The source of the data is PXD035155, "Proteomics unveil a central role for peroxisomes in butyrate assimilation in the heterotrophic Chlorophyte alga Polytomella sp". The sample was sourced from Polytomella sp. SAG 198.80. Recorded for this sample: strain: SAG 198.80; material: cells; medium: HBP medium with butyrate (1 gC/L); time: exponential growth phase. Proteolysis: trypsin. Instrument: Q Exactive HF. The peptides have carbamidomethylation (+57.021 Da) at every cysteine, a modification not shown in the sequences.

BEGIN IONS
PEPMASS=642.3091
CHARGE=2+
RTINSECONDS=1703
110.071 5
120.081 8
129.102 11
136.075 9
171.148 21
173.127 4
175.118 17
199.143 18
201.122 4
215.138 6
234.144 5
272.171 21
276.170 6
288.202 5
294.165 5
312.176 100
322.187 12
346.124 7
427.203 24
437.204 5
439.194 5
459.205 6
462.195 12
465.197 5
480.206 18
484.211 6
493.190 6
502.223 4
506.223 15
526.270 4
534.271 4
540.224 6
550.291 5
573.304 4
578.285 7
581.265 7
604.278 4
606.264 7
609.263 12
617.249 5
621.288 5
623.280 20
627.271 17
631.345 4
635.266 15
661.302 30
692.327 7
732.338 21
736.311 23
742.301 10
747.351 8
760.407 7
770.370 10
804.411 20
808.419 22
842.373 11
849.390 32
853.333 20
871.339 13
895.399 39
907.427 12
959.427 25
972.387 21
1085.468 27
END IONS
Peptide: VVLTEDFKDW[+31.9898] [85%]
Modifications: dioxidation on W10; Chemical formula: C59H86N12O20; Mass error: -3.5 ppm; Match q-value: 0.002; Measured neutral mass: 1282.604 Da; Stretches of unproven order: K8-W10
Fragment ions:
| m/z | ion |
|---|---|
| 120.081 | immonium F |
| 171.148 | a2 |
| 199.143 | b2 |
| 346.124 | int TED |
| 459.205 | int LTED |
| 462.195 | y3-H2O |
| 480.206 | y3 |
| 493.190 | int TEDF |
| 506.223 | int DFKD |
| 609.263 | y4-H2O |
| 627.271 | y4 |
| 742.301 | y5 |
| 804.411 | b7 |
| 853.333 | y6-H2O |
| 871.339 | y6 |
| 972.387 | y7 |
| 1085.468 | y8 |